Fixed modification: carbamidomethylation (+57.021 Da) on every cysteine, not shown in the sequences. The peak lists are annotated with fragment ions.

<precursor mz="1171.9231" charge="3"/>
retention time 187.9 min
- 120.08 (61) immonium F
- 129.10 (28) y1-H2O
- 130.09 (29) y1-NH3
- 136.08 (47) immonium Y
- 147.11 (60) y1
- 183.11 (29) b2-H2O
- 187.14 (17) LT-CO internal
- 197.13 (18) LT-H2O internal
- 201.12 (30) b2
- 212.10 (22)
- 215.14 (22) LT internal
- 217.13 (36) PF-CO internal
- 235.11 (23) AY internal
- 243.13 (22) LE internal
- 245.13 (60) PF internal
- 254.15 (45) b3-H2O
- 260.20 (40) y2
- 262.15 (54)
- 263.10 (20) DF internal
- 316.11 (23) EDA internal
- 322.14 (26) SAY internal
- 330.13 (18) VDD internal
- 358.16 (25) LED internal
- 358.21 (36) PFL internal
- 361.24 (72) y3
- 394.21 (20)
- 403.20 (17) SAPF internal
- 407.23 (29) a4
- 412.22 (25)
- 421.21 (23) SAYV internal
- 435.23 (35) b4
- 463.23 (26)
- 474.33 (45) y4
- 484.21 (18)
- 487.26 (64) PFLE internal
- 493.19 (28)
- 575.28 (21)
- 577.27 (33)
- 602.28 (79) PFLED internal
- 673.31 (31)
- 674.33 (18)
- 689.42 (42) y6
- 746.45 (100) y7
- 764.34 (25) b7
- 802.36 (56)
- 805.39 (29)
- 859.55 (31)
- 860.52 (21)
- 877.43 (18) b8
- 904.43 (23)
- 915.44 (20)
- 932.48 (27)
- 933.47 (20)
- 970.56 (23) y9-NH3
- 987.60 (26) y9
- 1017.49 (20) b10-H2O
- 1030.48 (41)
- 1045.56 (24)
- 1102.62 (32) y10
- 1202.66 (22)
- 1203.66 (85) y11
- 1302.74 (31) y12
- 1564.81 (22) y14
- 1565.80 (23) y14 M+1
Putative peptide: LSAYVDDISAPFLEDAEIDFVTDQLGSQLTLK
Match probability: 90%
Elemental formula: C158H245N35O55; Theoretical neutral mass: 3512.7450 Da; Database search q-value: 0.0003; Stretches of unproven order: L1-S2, A3-Y4, V5-D7, S9-I18, D19-F20, Q24-L25, S27-Q28

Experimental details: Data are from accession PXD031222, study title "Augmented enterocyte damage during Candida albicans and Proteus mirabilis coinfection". The study covers Candida albicans and Proteus mirabilis HI4320. Conditions of this sample: strain: HI4320; medium: KBM cell culture medium; treatment: none (unconditioned medium); time: 5 h. The enzyme used for digestion was trypsin. Analysis was carried out on Q Exactive HF.